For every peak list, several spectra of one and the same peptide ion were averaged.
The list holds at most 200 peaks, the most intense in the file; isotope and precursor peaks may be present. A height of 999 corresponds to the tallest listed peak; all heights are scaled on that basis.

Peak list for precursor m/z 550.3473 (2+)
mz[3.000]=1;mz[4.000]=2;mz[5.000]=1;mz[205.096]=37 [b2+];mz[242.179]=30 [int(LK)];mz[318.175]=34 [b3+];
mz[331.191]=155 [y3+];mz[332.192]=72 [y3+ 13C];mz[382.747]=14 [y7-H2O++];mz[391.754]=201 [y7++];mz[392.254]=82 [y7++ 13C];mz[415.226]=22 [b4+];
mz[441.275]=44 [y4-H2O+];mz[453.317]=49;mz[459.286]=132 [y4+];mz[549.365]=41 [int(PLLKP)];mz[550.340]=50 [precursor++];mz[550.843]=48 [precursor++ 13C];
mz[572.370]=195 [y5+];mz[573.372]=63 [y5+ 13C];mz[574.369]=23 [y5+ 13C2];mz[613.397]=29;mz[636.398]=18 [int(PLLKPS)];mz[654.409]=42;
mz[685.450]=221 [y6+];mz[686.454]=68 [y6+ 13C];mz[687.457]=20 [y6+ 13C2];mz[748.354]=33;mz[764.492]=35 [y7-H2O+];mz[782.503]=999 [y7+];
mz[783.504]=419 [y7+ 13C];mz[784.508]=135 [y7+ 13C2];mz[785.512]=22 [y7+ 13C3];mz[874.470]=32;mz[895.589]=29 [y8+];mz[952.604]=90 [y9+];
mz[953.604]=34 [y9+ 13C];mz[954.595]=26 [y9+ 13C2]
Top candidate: FGLPLLKPSK, probability 99%
Modified residues: none
Formula: C54H90N12O12
Monoisotopic mass: 1098.6801 Da
Intensity explained: 95%
Backbone bonds with an ion: 7 of 9
Residues whose order the peaks leave open: P8-K10

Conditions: Material from Zea mays was analysed. Precursor fragmentation: CID.